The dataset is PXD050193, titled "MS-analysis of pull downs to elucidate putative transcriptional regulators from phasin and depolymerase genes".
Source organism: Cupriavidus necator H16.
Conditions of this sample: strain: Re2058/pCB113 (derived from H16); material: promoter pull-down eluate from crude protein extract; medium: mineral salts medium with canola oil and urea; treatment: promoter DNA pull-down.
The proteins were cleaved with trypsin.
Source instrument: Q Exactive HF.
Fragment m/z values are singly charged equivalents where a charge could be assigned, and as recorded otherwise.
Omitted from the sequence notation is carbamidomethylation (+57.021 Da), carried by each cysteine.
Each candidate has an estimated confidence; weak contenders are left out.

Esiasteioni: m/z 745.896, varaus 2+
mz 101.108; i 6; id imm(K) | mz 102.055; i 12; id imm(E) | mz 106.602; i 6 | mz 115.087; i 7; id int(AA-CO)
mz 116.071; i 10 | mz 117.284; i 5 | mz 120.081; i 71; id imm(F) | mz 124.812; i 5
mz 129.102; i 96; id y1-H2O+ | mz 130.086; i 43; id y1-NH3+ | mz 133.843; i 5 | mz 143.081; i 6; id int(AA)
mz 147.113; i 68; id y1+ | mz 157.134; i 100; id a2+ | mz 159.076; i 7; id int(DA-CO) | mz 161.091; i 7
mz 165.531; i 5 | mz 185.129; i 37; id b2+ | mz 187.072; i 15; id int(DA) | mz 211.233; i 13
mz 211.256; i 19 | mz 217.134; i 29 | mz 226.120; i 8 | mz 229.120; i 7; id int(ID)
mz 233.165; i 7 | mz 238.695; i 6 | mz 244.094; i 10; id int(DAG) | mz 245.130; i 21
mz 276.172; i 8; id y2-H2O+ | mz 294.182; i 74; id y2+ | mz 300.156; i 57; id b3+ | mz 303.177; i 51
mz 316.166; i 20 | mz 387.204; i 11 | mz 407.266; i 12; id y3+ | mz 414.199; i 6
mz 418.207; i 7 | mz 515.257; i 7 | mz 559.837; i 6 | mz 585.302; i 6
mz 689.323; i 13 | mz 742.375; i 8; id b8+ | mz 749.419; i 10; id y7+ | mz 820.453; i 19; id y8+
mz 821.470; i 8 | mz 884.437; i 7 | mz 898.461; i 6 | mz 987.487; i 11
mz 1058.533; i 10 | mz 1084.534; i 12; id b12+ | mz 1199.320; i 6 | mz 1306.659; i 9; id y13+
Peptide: AIDAGDKAAAAEIFK
Confidence in the match: 0.99
Alternatives: none in contention
Modifications: none | Elemental formula: C66H107N17O22 | Share of listed intensity explained: 68% | Bonds covered: 7 of 14 | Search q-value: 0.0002 | Source protein: Small ribosomal subunit protein bS20 (rpsT, Q0K781) | Observed mass: 1489.777 Da | Order not fixed by the main ion series: A1-I2, A4-K7, A9-E12